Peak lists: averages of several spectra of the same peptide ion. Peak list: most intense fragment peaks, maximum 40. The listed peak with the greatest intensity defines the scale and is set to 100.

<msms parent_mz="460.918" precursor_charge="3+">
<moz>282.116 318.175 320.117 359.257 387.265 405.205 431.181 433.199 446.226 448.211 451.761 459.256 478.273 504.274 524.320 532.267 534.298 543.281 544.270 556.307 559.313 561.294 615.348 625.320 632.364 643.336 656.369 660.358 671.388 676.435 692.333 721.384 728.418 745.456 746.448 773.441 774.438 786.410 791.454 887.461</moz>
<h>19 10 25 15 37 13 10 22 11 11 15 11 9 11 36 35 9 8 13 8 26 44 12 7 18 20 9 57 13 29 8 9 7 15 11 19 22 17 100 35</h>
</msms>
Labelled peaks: 387.27 = y3+; 524.32 = y4+; 671.39 = y5+; 786.41 = y6+; 887.46 = y7+; 282.12 = b3+; 692.33 = b7-H2O+
Putative peptide: SGHIVTN[+0.9840]FHVIR
Assignment confidence: 99%
Molecular formula: C62H97N19O17; Backbone bonds with an ion: 6 of 11; Residues whose order the peaks leave open: S1-H3, I4-V5, V10-R12

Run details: Sample from Zea mays. Precursors were fragmented using CID.